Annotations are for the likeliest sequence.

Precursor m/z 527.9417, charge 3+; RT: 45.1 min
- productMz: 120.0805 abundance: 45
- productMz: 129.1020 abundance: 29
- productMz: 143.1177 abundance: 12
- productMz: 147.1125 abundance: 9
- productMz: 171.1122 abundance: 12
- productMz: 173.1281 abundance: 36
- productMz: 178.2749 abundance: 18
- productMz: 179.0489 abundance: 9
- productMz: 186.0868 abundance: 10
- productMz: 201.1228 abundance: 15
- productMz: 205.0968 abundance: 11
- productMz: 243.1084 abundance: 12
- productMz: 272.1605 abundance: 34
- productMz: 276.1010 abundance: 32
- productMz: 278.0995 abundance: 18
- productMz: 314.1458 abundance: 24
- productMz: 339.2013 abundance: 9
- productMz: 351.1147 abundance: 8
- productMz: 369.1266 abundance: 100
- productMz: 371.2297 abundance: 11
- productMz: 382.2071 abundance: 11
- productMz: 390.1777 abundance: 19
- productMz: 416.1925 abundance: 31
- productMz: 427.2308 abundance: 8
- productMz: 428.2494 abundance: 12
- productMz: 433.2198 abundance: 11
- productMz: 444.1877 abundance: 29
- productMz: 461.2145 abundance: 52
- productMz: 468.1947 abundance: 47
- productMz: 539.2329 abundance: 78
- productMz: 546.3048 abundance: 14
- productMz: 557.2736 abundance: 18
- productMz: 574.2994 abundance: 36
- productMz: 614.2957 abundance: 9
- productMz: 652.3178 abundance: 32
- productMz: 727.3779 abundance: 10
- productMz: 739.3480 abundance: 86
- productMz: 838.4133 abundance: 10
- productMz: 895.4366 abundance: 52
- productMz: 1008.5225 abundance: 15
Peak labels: {"F immonium": 120.0805, "y1-H2O": 129.1020, "internal LG-CO": 143.1177, "y1": 147.1125, "internal LG": 171.1122, "internal SL-CO": 173.1281, "internal AN": 186.0868, "internal SL": 201.1228, "b2": 205.0968, "internal GAN": 243.1084, "internal SLA": 272.1605, "internal GANA": 314.1458, "y2-H2O": 351.1147, "y2": 369.1266, "internal VSLA": 371.2297, "b4": 390.1777, "a5": 433.2198, "b5-NH3": 444.1877, "b5": 461.2145, "y3": 468.1947, "y4": 539.2329, "a6": 546.3048, "b6-NH3": 557.2736, "b6": 574.2994, "y5": 652.3178, "b8-NH3": 727.3779, "y6": 739.3480, "y7": 838.4133, "y8": 895.4366, "y9": 1008.5225}
Proposed peptide: FGANAILGVSLAVC(cys)K
Confidence: 90%
PTMs: cysteinylation on C14 | Molecular formula: C69H116N18O20S2 | Share of listed intensity explained: 85% | Bonds covered: 12 of 14 | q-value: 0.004 | Precursor neutral mass: 1580.803 Da | Order not fixed by the main ion series: F1-G2, A3-N4

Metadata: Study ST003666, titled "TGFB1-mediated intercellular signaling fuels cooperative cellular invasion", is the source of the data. organism=Homo sapiens. Conditioned media from leader and follower cultures; label-free LC-MS/MS proteomics on Orbitrap Fusion Lumos, searched against human UniProtKB/Swiss-Prot. Sample conditions: material: conditioned medium; strain: follower subpopulation. Digestion enzyme: trypsin. The fragmentation method was HCD, and the measurements were made on Thermo Orbitrap Fusion Lumos Tribrid.